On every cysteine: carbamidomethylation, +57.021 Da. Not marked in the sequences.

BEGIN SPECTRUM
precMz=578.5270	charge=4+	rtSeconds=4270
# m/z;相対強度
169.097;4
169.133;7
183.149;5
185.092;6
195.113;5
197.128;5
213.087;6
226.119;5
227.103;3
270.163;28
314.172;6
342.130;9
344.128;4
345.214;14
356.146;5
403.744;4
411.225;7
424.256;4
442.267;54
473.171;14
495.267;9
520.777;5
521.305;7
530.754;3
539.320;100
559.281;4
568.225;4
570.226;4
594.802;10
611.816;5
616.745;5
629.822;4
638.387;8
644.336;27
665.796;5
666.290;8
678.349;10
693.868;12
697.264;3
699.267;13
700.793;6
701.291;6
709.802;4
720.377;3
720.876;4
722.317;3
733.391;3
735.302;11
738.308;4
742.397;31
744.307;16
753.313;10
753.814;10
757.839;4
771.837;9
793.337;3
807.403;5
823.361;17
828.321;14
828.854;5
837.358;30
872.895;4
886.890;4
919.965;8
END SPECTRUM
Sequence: unidentified
Measured neutral mass: 2310.079 Da

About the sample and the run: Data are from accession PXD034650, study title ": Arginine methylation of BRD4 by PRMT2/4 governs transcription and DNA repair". The sample under study is from Homo sapiens. The protease used was trypsin. Instrument used: Orbitrap Fusion Lumos. Fragmentation used: HCD.